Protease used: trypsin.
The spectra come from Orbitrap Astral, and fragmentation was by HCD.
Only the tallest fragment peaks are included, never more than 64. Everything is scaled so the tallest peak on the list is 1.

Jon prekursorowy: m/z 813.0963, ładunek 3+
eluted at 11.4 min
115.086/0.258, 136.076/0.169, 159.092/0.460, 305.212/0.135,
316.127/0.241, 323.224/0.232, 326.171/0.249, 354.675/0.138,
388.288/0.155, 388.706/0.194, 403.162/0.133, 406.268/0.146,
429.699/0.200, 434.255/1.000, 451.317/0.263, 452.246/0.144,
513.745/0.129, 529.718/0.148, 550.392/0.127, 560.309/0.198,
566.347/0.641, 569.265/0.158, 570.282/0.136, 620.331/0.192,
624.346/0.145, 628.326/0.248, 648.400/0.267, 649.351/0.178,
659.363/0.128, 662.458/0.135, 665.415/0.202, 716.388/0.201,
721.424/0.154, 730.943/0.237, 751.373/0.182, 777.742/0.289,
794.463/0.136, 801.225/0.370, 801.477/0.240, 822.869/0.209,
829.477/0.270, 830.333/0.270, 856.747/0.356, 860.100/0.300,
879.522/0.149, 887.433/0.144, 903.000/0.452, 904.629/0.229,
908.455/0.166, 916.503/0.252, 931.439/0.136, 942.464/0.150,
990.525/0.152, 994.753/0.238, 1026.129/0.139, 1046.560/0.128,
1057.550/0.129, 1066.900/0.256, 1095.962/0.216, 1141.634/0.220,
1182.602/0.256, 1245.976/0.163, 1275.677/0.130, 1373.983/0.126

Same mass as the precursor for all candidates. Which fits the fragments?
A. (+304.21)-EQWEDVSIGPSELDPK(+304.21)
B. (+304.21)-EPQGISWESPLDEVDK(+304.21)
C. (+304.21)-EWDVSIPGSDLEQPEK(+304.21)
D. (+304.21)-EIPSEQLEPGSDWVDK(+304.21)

B, peptide (+304.21)-EPQGISWESPLDEVDK(+304.21). Matched b and y ions stand at 2 for A, 10 for B, 4 for C and 4 for D.

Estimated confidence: 0.99
Matched peaks:
159.092: imm W
305.212: tag ion
326.171: PLD internal
403.162: SWE internal
406.268: a1
434.255: b1
451.317: y1
560.309: y7^2+
566.347: y2
648.400: y3-NH3
659.363: b3
665.415: y3
716.388: b4
794.463: y4
801.477: a5
829.477: b5
916.503: b6